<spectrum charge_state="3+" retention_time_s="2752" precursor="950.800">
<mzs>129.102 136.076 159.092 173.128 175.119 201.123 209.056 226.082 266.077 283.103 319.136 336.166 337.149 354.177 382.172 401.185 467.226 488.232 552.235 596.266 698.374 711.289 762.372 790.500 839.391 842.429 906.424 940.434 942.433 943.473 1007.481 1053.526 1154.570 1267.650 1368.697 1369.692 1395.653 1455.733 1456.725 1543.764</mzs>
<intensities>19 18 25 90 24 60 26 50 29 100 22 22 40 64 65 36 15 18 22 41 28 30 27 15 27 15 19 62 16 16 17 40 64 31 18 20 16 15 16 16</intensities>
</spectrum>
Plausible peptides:
  SLMSISNAGSGLLSHSSTLTGSPIM[Oxidation]EEK - possible
Observed mass: 2849.378 Da
Peak assignments: 552.235: y4, 762.372: y6, 906.424: y8, 1007.481: y9, 1395.653: y13, 201.123: b2, 1455.733: b15, 129.102: y1-H2O, 698.374: y6-CH4SO, 842.429: y8-CH4SO, 943.473: y18-NH3^2+, 401.185: b4-H2O, 173.128: a2, 1456.725: b15 M+1

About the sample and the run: Peptides were produced with trypsin as the protease. Acquisition details: instrument Orbitrap Fusion Lumos, fragmentation HCD.